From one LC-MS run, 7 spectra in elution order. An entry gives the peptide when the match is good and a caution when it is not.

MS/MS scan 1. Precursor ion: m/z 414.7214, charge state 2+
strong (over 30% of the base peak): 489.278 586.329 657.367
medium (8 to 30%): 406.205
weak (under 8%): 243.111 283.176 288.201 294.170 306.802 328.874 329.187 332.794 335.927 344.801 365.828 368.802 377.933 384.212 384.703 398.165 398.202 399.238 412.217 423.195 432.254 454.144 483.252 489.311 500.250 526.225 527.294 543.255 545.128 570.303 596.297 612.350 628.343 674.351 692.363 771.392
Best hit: no reliable match

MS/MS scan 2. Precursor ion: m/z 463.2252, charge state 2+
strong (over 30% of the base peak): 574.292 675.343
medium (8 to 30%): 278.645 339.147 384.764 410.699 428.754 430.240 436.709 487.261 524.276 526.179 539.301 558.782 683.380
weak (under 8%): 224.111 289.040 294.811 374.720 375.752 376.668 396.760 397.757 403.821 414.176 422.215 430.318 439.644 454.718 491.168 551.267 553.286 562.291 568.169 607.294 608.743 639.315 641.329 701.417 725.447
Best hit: SYTSGPGTR
Confidence: 0.98
Peak annotations: y(7) = 675.343, y(6) = 574.292, y(8)-H2O^2+ = 410.699, y(4) = 430.240, y(5) = 487.261, y(6)-H2O^2+ = 278.645, precursor-NH3^2+ = 454.718

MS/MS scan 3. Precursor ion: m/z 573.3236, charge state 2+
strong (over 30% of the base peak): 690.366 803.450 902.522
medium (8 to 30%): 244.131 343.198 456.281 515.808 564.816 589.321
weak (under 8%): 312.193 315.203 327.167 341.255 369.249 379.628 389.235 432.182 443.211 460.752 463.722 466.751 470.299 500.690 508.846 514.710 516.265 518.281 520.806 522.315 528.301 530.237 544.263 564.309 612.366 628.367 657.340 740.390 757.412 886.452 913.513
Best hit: DKVLTAEELK
Confidence: 0.99
Peak annotations: y(7) = 803.450, y(6) = 690.366, y(8) = 902.522, b(3) = 343.198, b(2) = 244.131, y(9)^2+ = 515.808, b(4) = 456.281, y(5) = 589.321, precursor-NH3^2+ = 564.816, y(4) = 518.281, b(6) = 628.367, y(3) = 389.235, internal KVL = 341.255, a(3) = 315.203, b(7)-NH3 = 740.390, b(8) = 886.452, internal AEEL = 443.211, b(7) = 757.412

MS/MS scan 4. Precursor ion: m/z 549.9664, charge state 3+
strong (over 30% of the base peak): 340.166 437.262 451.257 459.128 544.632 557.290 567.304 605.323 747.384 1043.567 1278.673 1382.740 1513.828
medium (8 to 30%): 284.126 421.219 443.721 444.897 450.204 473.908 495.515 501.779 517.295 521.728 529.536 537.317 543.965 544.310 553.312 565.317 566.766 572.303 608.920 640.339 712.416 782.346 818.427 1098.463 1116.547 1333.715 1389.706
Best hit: unidentified

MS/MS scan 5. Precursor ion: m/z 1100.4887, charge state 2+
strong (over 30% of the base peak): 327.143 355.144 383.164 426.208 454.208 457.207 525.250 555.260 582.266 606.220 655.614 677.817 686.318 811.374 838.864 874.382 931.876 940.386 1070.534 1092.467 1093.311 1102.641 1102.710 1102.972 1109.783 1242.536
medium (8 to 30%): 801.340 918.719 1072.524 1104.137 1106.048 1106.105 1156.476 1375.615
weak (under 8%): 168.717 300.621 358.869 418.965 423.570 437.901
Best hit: no confident match

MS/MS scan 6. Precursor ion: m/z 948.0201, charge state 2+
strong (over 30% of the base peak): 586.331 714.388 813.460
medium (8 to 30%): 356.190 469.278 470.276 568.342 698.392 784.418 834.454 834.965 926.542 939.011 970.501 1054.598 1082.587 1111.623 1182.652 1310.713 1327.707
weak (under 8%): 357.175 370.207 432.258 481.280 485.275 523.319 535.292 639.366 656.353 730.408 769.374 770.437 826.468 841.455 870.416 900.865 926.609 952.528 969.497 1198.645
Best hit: unassigned

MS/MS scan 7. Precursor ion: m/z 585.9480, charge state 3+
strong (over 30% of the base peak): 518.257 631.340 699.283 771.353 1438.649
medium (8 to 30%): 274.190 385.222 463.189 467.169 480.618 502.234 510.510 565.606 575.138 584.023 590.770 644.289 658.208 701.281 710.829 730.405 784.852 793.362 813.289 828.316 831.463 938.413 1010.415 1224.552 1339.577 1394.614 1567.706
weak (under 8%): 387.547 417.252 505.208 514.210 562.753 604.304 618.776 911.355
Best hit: not identified

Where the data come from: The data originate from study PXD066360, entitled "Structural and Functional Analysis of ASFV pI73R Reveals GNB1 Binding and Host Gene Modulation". Sample source (organism): Sus scrofa domesticus. Conditions of this sample: strain: WSL (wild boar lung cell line); material: cells; genotype: overexpression of ASFV pI73R-GFP. Cleavage enzyme: trypsin. Instrument = timsTOF Pro.